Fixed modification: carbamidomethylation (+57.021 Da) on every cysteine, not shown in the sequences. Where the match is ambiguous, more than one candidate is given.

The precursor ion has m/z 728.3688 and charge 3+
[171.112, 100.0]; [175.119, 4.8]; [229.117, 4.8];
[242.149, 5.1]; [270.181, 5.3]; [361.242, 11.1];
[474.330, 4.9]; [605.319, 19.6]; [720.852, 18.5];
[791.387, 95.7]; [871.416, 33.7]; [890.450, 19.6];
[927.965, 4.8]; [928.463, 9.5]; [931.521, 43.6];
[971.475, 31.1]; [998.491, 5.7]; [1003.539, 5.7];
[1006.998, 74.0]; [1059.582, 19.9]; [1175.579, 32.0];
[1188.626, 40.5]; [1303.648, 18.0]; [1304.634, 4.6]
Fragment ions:
- b2, 171.11
- y1, 175.12
- int. DL, 229.12
- b3, 242.15
- int. LVG, 270.18
- y4, 605.32
- y12++, 720.85
- y6, 791.39
- y15++, 871.42
- y7, 890.45
- y16++, 927.97
- y16++ isotope, 928.46
- y17++, 971.48
- y18-NH3++, 998.49
- y8, 1003.54
- y18++, 1007.00
- y10, 1175.58
- y11, 1303.65
Rank 1: AVASLATEHQGDLVGEWMLR (very high)
Modifications: none; Elemental formula: C95H151N27O30S; Mass error: +0.2 ppm; Bonds covered: 12 of 19; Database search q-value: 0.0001; Residues the ladder does not order: A1-V2, A6-E8, G11-D12, G15-E16, W17-L19

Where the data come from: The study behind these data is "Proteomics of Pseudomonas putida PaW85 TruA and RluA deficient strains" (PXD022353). organism=Pseudomonas putida KT2440. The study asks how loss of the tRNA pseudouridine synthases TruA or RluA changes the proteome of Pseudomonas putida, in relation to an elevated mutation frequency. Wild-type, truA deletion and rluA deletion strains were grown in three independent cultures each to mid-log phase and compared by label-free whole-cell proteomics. Conditions of this sample: strain: PaW85 (KT2440 isogenic); material: whole cells; genotype: truA deletion; medium: M9 glucose + casamino acids; time: mid-log phase. Protease for the digest: trypsin. Mass spectrometer used: LTQ Orbitrap XL.